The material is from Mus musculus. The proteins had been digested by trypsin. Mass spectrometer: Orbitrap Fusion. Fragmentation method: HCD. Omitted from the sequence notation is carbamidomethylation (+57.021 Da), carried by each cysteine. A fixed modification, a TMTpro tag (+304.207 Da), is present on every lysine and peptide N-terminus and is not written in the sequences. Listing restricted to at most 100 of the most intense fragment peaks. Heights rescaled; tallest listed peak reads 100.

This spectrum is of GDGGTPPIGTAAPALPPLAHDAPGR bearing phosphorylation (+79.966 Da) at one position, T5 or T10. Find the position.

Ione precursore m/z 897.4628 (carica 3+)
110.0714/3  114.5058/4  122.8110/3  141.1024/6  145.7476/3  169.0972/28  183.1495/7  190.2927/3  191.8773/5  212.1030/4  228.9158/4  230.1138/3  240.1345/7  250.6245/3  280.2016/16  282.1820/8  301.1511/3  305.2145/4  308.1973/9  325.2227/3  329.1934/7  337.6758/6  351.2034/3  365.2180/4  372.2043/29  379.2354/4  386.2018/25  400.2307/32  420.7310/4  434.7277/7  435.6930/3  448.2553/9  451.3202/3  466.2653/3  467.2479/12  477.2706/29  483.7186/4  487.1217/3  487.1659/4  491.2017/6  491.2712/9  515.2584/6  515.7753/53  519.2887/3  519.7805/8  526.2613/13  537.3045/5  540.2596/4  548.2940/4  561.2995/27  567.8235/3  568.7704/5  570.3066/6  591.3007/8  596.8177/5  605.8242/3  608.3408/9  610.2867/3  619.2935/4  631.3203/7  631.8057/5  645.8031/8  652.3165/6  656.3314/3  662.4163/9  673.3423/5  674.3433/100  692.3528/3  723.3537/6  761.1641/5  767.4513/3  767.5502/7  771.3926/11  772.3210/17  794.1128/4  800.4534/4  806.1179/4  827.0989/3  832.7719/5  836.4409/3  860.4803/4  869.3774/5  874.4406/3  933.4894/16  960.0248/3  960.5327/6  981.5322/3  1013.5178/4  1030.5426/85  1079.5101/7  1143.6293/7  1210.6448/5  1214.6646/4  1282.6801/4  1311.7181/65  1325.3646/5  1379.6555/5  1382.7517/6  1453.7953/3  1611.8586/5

For b5+ at 772.3210, b8+ at 1079.5101 and y17+ at 1611.8586, T5 gives a match and placement on T10 gives none. The peptide is GDGGT(ph)PPIGTAAPALPPLAHDAPGR, with the modification on T5.

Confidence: almost certain
Peaks accounted for:
110.0714 → H immonium
141.1024 → internal AP-CO
169.0972 → internal AP
212.1030 → internal GTA-H2O
230.1138 → internal GTA
240.1345 → internal AAP
282.1820 → internal PAL
301.1511 → internal GTAA
305.2145 → whole tag
308.1973 → internal PPI
329.1934 → y3+
365.2180 → internal PPIG
379.2354 → internal PALP
400.2307 → y4+
466.2653 → internal PPIGT
467.2479 → y9++
515.2584 → y5+
515.7753 → y10++
537.3045 → internal PPIGTA
591.3007 → b4+
631.3203 → internal PPLAHD
652.3165 → y6+
674.3433 → b5-H3PO4+
723.3537 → y7+
771.3926 → b6-H3PO4+
772.3210 → b5+
836.4409 → y8+
869.3774 → b6+
933.4894 → y9+
960.0248 → y20++
960.5327 → y20++ isotope
981.5322 → b8-H3PO4+
1013.5178 → y10-NH3+
1030.5426 → y10+
1079.5101 → b8+
1143.6293 → y11+
1210.6448 → b11-H3PO4+
1214.6646 → y12+
1311.7181 → y13+
1379.6555 → b12+
1382.7517 → y14+
1453.7953 → y15+
1611.8586 → y17+